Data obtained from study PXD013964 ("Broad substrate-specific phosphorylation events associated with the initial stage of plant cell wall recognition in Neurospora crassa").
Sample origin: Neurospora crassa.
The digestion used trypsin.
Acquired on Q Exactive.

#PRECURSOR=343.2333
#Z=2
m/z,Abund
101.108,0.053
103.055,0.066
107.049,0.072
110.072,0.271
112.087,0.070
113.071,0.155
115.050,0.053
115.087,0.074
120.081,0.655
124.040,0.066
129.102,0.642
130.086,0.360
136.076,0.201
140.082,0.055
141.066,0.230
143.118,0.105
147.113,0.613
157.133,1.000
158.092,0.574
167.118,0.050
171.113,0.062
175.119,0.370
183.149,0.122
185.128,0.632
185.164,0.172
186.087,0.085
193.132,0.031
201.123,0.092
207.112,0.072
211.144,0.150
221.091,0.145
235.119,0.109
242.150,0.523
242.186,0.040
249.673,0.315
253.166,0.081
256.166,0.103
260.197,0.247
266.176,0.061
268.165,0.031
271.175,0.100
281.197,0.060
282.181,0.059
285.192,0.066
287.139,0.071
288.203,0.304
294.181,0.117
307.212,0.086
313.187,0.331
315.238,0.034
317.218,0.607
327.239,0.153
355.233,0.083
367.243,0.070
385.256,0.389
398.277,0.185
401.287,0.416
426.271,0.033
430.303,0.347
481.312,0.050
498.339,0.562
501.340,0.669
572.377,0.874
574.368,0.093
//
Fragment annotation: y1+ +K (147.113), y2+ +L (260.197), y3+ +G (317.218), y4+ +L (430.303), y5+ +A (501.340), y6+ +A (572.377), b2+ +LA (185.128), b3+ +A (256.166), b5+ +LG (426.271), y1-H2O+ (129.102), y1-NH3+ (130.086), y2-H2O+ (242.186), b2-H2O+ (167.118), a2+ (157.133), a5+ (398.277), ALG internal (242.150), AALG internal (313.187), ALGL internal (355.233), Imm-K (101.108)
Suggested sequence: LAALGLK, 0.70; alternatively IAALGIK, 0.30
I/L variants: identical fragment masses.
Measured neutral mass: 684.452 Da